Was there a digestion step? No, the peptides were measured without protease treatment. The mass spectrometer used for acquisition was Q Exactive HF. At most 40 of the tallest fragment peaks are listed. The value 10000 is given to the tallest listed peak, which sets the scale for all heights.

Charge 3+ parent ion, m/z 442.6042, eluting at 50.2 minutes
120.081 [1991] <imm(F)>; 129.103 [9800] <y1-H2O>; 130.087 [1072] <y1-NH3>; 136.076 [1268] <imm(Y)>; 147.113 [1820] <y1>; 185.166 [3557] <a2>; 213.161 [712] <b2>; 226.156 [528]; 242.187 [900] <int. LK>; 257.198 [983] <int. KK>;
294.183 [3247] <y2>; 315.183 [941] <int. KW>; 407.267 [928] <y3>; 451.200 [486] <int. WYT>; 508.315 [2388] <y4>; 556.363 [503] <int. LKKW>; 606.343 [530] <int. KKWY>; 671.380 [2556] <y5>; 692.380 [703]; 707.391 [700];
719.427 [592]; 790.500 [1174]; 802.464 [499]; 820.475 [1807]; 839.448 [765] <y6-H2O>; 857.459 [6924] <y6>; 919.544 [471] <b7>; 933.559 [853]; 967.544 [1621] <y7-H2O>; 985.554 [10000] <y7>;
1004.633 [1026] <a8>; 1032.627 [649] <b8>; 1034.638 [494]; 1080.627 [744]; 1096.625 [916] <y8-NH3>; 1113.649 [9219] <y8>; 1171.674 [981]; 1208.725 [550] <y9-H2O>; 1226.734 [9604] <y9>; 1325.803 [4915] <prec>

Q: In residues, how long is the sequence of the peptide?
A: 10 residues.

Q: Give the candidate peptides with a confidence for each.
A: VLKKWYTIFK [0.99]

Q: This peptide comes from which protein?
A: Ubiquitin-like protein 5 (UBL5, Q9BZL1), residues 43 to 52.

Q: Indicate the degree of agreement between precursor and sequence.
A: Calc. m/z 442.6042, error 0.0 ppm.

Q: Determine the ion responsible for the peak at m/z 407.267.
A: m/z 407.267 is labelled y3, which refers to the last 3 residues (IFK), charge 1+.

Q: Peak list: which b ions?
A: b2, b7 and b8.